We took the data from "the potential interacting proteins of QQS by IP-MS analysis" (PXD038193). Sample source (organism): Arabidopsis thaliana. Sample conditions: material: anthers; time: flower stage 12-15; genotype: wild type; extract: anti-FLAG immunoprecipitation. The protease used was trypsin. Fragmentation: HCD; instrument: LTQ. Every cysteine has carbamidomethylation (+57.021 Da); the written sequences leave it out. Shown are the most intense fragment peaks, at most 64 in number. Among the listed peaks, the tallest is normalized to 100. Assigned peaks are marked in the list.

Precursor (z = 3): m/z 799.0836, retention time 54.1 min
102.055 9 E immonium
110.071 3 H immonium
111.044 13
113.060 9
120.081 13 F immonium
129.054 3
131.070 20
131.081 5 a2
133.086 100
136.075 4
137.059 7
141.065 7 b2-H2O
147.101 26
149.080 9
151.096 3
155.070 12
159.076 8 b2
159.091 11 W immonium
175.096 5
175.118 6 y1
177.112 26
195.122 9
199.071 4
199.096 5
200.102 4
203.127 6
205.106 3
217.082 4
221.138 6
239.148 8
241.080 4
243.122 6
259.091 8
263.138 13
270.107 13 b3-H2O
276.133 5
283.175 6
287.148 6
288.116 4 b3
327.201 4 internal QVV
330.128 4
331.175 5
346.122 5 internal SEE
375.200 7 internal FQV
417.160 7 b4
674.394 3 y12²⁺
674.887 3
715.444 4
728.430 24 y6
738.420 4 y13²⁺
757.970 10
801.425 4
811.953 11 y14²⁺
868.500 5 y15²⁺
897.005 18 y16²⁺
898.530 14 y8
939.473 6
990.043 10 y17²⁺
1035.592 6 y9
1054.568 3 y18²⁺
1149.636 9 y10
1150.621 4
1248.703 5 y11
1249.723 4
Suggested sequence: ASEEWGLFQVVNHGIPTELIR
Estimated probability: 0.98
Modifications: none | Intensity explained: 36% | Order taken from the database: A1-S2, G14-I15, P16-I20